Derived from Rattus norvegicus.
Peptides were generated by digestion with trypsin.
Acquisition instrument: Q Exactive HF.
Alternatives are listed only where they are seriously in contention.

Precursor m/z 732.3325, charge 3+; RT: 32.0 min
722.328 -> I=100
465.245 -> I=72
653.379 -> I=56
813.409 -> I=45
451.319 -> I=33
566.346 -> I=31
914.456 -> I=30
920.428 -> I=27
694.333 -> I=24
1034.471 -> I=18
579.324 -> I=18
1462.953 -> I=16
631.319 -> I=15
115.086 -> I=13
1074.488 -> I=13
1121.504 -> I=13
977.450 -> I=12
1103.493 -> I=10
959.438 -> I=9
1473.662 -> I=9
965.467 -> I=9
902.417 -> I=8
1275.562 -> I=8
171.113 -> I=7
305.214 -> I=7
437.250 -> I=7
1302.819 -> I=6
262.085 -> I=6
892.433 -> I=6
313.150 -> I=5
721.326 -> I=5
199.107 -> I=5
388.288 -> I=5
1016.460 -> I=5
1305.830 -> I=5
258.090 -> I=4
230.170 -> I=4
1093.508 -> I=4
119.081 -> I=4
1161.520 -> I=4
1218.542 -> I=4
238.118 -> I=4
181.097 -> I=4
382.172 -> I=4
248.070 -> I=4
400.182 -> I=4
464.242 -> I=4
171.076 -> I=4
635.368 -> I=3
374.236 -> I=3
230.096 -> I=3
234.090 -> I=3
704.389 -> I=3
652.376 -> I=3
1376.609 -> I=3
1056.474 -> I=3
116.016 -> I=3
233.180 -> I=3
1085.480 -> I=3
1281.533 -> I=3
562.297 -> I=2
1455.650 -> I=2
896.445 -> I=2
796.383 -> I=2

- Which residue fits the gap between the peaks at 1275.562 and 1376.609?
  A residue mass of 101.048, that of threonine (T), matches the observed gap of 101.047.

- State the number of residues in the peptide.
  Residues: 14.

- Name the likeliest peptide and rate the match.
  (+304.21)-C(+57.02)PC(+57.02)PTGGSC(+57.02)TC(+57.02)SDK(+304.21)
How sure: very high, 99%

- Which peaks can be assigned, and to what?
  - 722.328: b3
- 465.245: b1
- 653.379: y3
- 813.409: y4
- 451.319: y1
- 566.346: y2
- 914.456: y5
- 920.428: b5
- 694.333: a3
- 1034.471: b7
- 1074.488: y6
- 1121.504: b8
- 977.450: b6
- 1103.493: b8-H2O
- 959.438: b6-H2O
- 1473.662: y11
- 902.417: b5-H2O
- 1275.562: y9
- 171.113: int. PT-CO
- 305.214: tag ion
- 437.250: a1
- 262.085: int. C(+57.02)T
- 892.433: a5
- 313.150: int. PTGG
- 199.107: int. PT
- 1016.460: b7-H2O
- 258.090: int. PC(+57.02)
- 1093.508: a8
- 1161.520: y7
- 1218.542: y8
- 181.097: int. PT-H2O
- 248.070: int. SC(+57.02)
- 400.182: int. PTGGS
- 635.368: y3-H2O
- 230.096: int. PC(+57.02)-CO
- 234.090: int. C(+57.02)T-CO
- 1376.609: y10
- 1056.474: y6-H2O
- 1281.533: b9
- 562.297: b2
- 1455.650: y11-H2O
- 896.445: y5-H2O
- 796.383: y4-NH3